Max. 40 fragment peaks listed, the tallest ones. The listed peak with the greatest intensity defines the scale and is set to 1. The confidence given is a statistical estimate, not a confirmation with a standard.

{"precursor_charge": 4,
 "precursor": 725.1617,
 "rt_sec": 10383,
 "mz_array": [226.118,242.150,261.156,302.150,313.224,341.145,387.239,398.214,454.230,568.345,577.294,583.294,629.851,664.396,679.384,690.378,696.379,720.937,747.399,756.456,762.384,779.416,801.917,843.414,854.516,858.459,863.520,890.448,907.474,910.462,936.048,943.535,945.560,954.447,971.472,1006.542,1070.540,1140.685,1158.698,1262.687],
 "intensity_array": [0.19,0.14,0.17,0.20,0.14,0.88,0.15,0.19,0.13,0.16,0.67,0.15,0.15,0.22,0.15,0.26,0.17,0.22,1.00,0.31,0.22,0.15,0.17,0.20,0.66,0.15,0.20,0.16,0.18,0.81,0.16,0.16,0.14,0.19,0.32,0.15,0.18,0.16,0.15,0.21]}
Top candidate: LAGVNLPLNKHAVIALTYVYGIGNTSAK 90%
Elemental formula: C133H217N35O37
Precursor error: +0.1 ppm
Explained intensity: 46%
Protein match: Small ribosomal subunit protein uS13 (rpsM, Q8KAJ5)
Position in protein: 3-30
Species: Chlorobaculum tepidum
Observed mass: 2896.618 Da
Annotated peaks: [(242.150, "b3"), (568.345, "b6"), (577.294, "y6"), (664.396, "b13++"), (690.378, "y7"), (720.937, "b14++"), (747.399, "y8"), (756.456, "b15++"), (854.516, "b17-H2O++"), (863.520, "b17++"), (910.462, "y9"), (936.048, "b18-H2O++")]
Probable co-eluting peptide: IPGFPIVLHGASSVPQDLVQM(ox)INAHGGK [z=4] - y3 261.156, y4 398.214, y6 583.294, y7 696.379, y8 843.414, y9 971.472, y10 1070.540

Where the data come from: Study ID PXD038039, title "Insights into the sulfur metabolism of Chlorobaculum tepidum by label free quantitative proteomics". Sample organism: Chlorobaculum tepidum TLS. The sample: material: whole cell lysate; time: 40 hours post incubation. Enzyme used for proteolysis: trypsin. Dissociation method: HCD.